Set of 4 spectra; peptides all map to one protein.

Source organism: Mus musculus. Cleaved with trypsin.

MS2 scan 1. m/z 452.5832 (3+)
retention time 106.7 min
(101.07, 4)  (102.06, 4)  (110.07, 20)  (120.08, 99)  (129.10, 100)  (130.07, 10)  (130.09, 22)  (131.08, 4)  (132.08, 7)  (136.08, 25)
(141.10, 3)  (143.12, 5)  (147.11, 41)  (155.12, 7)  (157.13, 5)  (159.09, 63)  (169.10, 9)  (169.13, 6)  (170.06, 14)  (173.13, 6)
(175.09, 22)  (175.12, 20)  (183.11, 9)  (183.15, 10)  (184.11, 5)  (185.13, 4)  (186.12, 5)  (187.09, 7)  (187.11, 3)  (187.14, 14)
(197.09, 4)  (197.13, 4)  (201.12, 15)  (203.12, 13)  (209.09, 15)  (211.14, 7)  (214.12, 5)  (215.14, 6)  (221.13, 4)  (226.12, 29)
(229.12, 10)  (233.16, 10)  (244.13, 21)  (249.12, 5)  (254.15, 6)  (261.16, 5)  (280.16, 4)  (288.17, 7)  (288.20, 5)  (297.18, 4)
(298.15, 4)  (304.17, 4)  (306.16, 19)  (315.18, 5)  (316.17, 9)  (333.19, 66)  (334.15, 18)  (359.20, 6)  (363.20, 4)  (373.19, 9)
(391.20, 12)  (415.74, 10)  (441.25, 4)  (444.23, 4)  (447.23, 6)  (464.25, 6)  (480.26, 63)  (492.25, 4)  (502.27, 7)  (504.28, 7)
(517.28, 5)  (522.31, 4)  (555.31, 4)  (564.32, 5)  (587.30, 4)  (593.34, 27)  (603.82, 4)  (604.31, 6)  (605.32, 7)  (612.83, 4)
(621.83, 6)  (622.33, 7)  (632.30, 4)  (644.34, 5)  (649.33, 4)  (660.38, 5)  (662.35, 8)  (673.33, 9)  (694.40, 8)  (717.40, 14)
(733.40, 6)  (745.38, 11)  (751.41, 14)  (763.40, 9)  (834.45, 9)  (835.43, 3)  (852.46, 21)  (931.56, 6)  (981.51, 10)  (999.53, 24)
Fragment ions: 120.08 [immonium F], 129.10 [y1-H2O], 130.09 [y1-NH3], 147.11 [y1], 159.09 [immonium W], 187.14 [int. TL-CO], 197.13 [int. TL-H2O], 201.12 [a2], 215.14 [int. TL], 221.13 [int. FT-CO], 229.12 [b2], 233.16 [int. LF-CO], 244.13 [b4-NH3++], 249.12 [int. FT], 261.16 [int. LF], 297.18 [y4++], 306.16 [int. FW-CO], 315.18 [y2-H2O], 316.17 [y2-NH3], 333.19 [y2], 334.15 [int. FW], 391.20 [int. DKF], 447.23 [int. LFW], 480.26 [y3], 492.25 [int. DKFT], 504.28 [b4], 555.31 [y9-H2O++], 593.34 [y4], 605.32 [b10++], 612.83 [y10-H2O++], 621.83 [y10++], 622.33 [y10++ M+1], 644.34 [b6-H2O], 662.35 [b6], 694.40 [y5], 733.40 [y6-H2O], 751.41 [y6], 763.40 [b7], 834.45 [y7-H2O], 835.43 [y7-NH3], 852.46 [y7], 981.51 [y8-H2O], 999.53 [y8]
Peptide call: LDKFTGTLFWK
Probability: 99%
Next best: nothing close

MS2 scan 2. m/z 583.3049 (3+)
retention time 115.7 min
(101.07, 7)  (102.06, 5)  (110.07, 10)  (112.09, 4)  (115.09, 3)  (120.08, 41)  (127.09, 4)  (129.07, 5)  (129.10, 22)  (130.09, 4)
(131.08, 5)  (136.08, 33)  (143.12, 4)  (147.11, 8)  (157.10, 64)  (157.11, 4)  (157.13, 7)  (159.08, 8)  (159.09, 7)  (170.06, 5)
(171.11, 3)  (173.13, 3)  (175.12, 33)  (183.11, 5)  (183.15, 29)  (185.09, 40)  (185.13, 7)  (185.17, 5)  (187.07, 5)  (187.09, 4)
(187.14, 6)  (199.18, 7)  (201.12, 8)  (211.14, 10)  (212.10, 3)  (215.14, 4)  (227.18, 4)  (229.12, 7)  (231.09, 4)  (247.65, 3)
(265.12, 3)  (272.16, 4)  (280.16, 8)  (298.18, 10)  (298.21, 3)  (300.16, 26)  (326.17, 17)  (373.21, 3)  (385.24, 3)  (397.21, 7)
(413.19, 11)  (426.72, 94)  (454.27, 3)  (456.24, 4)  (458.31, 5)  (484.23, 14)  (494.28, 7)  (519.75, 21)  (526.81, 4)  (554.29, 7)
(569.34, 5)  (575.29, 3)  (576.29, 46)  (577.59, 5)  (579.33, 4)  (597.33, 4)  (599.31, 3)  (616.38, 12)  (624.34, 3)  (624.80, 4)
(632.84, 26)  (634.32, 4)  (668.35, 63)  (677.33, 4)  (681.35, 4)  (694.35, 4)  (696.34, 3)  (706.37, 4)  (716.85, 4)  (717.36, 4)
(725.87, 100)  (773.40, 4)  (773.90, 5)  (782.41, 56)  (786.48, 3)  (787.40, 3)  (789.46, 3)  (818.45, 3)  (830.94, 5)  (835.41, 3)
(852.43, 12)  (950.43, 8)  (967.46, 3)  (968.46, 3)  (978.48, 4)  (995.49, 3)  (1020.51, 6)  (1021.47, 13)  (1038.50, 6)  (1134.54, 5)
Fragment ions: 102.06 [immonium E], 112.09 [immonium R-NH3], 131.08 [int. GT-CO], 136.08 [immonium Y], 157.10 [a2], 157.13 [int. AI-CO], 159.08 [int. GT], 175.12 [y1], 183.15 [int. PL-CO], 185.09 [b2], 185.13 [int. AI], 187.07 [int. DA], 199.18 [int. II-CO], 201.12 [int. LD-CO], 211.14 [int. PL], 227.18 [int. II], 229.12 [int. LD], 247.65 [y3++], 280.16 [b3-H2O], 298.18 [b3], 298.21 [int. AII], 300.16 [int. LDA], 326.17 [int. PLD], 397.21 [int. PLDA], 426.72 [y7++], 494.28 [y3], 519.75 [y9++], 554.29 [y15+++], 576.29 [y10++], 632.84 [y11++], 668.35 [y12++], 677.33 [y5-NH3], 717.36 [y13-NH3++], 725.87 [y13++], 773.40 [y14-H2O++], 773.90 [y14-NH3++], 782.41 [y14++], 830.94 [y15++], 835.41 [y7-NH3], 852.43 [y7], 950.43 [y8-NH3], 967.46 [y8], 968.46 [y8 M+1], 1021.47 [y9-NH3], 1038.50 [y9]
Peptide call: SPLDAIIADGTAEYRR
Probability: 99%
Next best: nothing close

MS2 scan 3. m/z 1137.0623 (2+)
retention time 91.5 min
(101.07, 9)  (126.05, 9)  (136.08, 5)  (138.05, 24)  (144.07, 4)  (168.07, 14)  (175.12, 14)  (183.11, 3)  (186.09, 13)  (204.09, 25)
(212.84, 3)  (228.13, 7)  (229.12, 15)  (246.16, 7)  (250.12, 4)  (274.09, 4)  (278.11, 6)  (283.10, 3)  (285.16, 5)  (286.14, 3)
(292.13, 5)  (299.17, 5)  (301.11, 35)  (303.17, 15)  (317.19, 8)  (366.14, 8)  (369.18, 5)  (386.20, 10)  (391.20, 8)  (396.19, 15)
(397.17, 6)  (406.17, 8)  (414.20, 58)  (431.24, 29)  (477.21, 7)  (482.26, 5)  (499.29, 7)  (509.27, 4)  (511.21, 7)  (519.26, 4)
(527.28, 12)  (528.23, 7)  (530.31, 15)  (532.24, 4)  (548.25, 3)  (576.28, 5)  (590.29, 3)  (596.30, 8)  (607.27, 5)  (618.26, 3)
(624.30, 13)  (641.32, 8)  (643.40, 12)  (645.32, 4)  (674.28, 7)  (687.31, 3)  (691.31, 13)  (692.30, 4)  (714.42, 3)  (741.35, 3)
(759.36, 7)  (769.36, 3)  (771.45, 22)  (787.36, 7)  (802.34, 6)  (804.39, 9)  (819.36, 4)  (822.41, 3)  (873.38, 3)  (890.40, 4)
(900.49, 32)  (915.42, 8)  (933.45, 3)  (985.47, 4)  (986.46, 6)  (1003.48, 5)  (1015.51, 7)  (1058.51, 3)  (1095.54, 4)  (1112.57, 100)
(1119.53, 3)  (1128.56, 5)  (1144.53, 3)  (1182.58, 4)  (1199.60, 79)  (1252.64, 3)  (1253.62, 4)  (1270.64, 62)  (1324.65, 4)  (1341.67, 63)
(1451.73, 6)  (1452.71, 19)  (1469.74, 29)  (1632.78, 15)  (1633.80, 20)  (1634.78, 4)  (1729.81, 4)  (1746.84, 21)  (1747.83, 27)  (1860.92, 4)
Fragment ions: 101.07 [immonium Q], 136.08 [immonium Y], 175.12 [y1], 186.09 [int. GQ], 228.13 [int. IN], 229.12 [b2], 246.16 [y2], 250.12 [int. NY-CO], 278.11 [int. NY], 285.16 [int. VNA], 286.14 [b3], 292.13 [int. YQ], 299.17 [int. GQI], 301.11 [int. DGQ], 317.19 [y3], 386.20 [a4], 391.20 [int. INY], 396.19 [b4-H2O], 397.17 [b4-NH3], 406.17 [int. NYQ], 414.20 [b4], 431.24 [y4], 477.21 [int. NYQA], 499.29 [a5], 509.27 [b5-H2O], 519.26 [int. QINY], 527.28 [b5], 530.31 [y5], 624.30 [b6-NH3], 641.32 [b6], 714.42 [y7], 771.45 [y8], 787.36 [b7-NH3], 804.39 [b7], 900.49 [y9], 915.42 [b8-NH3], 985.47 [b9-H2O], 986.46 [b9-NH3], 1003.48 [b9], 1015.51 [y10], 1095.54 [y11-NH3], 1112.57 [y11], 1144.53 [b11-NH3], 1182.58 [y12-NH3], 1199.60 [y12], 1253.62 [y13-NH3], 1270.64 [y13], 1324.65 [y14-NH3], 1341.67 [y14], 1451.73 [y15-H2O], 1452.71 [y15-NH3], 1469.74 [y15], 1632.78 [y16], 1729.81 [y17-NH3], 1746.84 [y17], 1747.83 [y17 M+1]
Peptide call: IDGQINYQAASPDEGALVNAAR
Probability: 99%
Next best: nothing close

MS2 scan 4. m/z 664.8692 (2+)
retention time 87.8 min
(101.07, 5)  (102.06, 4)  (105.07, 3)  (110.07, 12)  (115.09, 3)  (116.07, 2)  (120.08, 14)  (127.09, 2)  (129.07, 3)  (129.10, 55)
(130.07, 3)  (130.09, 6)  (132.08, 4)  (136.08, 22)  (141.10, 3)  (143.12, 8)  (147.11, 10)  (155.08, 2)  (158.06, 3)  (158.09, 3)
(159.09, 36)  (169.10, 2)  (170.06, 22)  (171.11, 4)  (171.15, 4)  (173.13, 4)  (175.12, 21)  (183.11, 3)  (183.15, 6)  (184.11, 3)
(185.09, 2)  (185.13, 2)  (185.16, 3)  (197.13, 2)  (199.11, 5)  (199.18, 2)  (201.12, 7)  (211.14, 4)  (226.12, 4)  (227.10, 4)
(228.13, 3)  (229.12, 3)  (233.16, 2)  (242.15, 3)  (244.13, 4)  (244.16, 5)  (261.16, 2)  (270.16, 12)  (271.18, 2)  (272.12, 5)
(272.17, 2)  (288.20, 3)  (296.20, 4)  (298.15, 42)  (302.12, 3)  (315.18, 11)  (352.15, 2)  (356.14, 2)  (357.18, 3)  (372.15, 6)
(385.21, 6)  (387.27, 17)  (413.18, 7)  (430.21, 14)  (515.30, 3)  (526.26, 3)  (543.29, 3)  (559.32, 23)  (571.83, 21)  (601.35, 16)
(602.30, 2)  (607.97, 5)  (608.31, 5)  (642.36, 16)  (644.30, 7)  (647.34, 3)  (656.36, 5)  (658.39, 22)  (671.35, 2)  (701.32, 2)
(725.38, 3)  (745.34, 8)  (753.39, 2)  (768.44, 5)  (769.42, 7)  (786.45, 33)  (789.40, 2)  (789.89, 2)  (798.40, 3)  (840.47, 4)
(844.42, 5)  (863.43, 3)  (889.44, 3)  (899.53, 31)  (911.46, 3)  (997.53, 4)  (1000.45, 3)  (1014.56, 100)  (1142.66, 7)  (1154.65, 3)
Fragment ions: 101.07 [immonium Q], 158.09 [y1-NH3], 159.09 [immonium W], 175.12 [y1], 201.12 [int. DI-CO], 228.13 [int. QV], 229.12 [int. DI], 242.15 [int. IQ], 244.13 [int. KD], 271.18 [y2-NH3], 272.12 [int. VGD], 288.20 [y2], 298.15 [b2-NH3], 315.18 [b2], 357.18 [int. DIQ], 385.21 [y7-NH3++], 387.27 [y3], 413.18 [b3-NH3], 430.21 [b3], 515.30 [a4], 526.26 [b4-NH3], 543.29 [b4], 559.32 [y5], 571.83 [y10++], 658.39 [y6], 671.35 [b5], 753.39 [b6-NH3], 768.44 [y7-H2O], 769.42 [y7-NH3], 786.45 [y7], 899.53 [y8], 997.53 [y9-NH3], 1014.56 [y9], 1142.66 [y10]
Peptide call: WKDIQVGDVIR
Probability: 99%
Next best: nothing close

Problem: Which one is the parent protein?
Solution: Phospholipid-transporting ATPase IC (Atp8b1, Q148W0).

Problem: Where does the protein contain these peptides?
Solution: WKDIQVGDVIR (191-201), LDKFTGTLFWK (272-282), IDGQINYQAASPDEGALVNAAR (542-563), SPLDAIIADGTAEYRR (1232-1247).

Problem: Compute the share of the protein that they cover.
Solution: 5% (60 of 1251 residues).